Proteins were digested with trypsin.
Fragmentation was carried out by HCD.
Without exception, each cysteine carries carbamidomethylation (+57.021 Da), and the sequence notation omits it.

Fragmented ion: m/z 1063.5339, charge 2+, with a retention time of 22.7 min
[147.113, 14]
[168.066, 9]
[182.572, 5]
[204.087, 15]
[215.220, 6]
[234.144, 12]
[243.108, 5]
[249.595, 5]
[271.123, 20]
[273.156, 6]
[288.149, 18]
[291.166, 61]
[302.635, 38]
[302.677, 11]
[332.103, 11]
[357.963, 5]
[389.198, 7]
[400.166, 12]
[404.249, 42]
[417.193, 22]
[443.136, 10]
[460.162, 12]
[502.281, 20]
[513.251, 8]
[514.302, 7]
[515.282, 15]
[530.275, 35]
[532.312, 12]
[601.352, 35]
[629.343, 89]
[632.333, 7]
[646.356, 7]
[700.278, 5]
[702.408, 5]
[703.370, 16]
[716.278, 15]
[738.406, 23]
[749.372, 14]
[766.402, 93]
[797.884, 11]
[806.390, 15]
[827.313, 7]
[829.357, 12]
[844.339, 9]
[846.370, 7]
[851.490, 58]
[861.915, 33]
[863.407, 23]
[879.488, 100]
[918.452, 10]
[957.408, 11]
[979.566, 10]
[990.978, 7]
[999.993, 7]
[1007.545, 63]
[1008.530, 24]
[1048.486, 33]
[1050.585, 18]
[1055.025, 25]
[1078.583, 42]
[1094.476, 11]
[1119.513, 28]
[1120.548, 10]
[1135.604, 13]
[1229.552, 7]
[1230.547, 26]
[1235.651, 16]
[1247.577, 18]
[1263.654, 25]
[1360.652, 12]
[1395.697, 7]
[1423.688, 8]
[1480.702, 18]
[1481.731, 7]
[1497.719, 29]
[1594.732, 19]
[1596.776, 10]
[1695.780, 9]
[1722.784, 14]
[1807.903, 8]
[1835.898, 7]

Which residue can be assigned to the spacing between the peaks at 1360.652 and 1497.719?
The match is histidine (H): gap 137.067, residue mass 137.059.

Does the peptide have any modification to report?
Nope.

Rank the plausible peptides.
MREIVHIQAGQCGNQIGSK
Chance of being right: 99%
Close rivals: n/a

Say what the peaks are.
147.113 y1; 234.144 y2; 243.108 NQ internal; 271.123 b2-NH3; 273.156 y3-H2O; 288.149 b2; 291.166 y3; 332.103 CGN internal; 389.198 a3; 400.166 b3-NH3; 404.249 y4; 417.193 b3; 460.162 QCGN internal; 502.281 a4; 513.251 b4-NH3; 514.302 y5-H2O; 515.282 y5-NH3; 530.275 b4; 532.312 y5; 601.352 a5; 629.343 b5; 632.333 b11++; 646.356 y6; 703.370 y7; 738.406 a6; 749.372 y14++; 766.402 b6; 797.884 b14++; 846.370 y8-NH3; 851.490 a7; 861.915 b15++; 863.407 y8; 879.488 b7; 918.452 b16++; 1007.545 b8; 1048.486 y10; 1050.585 a9; 1055.025 precursor-NH3++; 1078.583 b9; 1119.513 y11; 1135.604 b10; 1229.552 y12-H2O; 1230.547 y12-NH3; 1247.577 y12; 1263.654 b11; 1360.652 y13; 1395.697 a12; 1423.688 b12; 1480.702 b13; 1497.719 y14; 1594.732 b14; 1596.776 y15; 1807.903 a16; 1835.898 b16

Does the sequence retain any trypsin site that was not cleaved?
1 missed, following R2.

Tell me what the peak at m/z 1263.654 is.
The peak at m/z 1263.654 is b11: the first 11 residues (MREIVHIQAGQ), charge 1+.